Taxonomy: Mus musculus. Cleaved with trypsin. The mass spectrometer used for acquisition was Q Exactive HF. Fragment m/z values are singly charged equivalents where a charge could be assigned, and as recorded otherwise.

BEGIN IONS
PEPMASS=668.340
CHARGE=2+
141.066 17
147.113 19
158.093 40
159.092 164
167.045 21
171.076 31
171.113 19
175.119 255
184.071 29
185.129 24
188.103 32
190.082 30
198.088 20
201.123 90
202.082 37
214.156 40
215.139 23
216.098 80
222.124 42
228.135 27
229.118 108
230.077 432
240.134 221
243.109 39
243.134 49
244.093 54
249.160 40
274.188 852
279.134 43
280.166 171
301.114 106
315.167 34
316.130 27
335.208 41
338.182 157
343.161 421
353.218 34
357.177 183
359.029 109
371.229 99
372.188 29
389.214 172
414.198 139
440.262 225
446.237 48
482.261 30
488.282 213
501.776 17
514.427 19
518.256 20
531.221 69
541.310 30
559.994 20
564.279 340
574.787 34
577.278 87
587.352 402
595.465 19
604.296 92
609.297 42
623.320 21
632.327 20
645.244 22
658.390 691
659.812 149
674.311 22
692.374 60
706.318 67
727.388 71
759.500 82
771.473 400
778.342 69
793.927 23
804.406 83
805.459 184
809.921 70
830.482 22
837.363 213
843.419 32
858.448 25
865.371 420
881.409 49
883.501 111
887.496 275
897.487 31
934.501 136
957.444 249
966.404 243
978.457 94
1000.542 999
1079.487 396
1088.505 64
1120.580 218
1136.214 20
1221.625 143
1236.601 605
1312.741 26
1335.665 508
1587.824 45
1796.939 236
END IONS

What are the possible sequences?
NTWELKPEYR
How sure: 0.99
Competing matches: none in contention

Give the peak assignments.
mz,ion
158.09,y1-17
159.09,Imm-W
175.12,y1
188.10,a2
198.09,b2-18
216.10,b2
338.18,y2
531.22,b4
564.28,y4
692.37,y5
805.46,y6
934.50,y7
1120.58,y8
1221.63,y9
1335.67,parent

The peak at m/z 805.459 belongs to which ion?
Peak m/z 805.459 -> y6: the last 6 residues (LKPEYR), charge 1+.

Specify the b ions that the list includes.
b2 and b4.

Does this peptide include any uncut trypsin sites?
No missed sites.

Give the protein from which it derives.
General transcription factor IIF subunit 2 (Gtf2f2, Q8R0A0), residues 231 to 240.